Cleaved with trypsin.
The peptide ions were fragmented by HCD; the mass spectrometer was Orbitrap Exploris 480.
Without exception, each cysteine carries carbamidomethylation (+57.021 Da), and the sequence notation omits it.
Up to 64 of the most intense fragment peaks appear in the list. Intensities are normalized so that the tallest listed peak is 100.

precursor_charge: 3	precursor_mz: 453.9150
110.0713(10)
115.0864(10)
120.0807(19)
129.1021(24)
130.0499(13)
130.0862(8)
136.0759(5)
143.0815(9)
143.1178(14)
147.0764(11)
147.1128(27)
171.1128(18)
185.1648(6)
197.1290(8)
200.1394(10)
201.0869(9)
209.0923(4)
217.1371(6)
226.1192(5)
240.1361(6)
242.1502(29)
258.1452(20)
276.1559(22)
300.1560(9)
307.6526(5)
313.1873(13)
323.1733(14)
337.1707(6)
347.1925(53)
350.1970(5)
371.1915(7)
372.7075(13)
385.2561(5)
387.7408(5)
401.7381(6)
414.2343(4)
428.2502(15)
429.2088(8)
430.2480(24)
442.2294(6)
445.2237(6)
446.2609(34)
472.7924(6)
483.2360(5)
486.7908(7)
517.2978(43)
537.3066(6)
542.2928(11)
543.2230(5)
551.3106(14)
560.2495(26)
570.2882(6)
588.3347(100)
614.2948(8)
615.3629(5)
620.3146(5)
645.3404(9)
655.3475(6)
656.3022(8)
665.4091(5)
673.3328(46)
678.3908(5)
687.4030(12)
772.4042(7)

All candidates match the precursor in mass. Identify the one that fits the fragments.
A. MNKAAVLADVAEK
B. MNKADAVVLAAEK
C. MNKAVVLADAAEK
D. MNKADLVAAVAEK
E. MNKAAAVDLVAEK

The peptide is MNKADLVAAVAEK (D). b and y ions matched to peaks: 5 for A, 5 for B, 4 for C, 12 for D and 5 for E.

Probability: 0.99
Interpreted peaks: int(AA-CO) (115.0864) | y1-H2O (129.1021) | y1-NH3 (130.0862) | int(AA) (143.0815) | int(VA-CO) (143.1178) | y1 (147.1128) | int(VA) (171.1128) | int(KA) (200.1394) | int(AE) (201.0869) | int(VAA) (242.1502) | y2-H2O (258.1452) | y2 (276.1559) | int(ADL) (300.1560) | int(AAVA) (313.1873) | b6++ (337.1707) | y3 (347.1925) | int(AVAE) (371.1915) | y4-H2O (428.2502) | int(NKAD) (429.2088) | b4 (445.2237) | y4 (446.2609) | y5 (517.2978) | b5-NH3 (543.2230) | b5 (560.2495) | y6 (588.3347) | a6 (645.3404) | b6-NH3 (656.3022) | b6 (673.3328) | y7 (687.4030) | b7 (772.4042)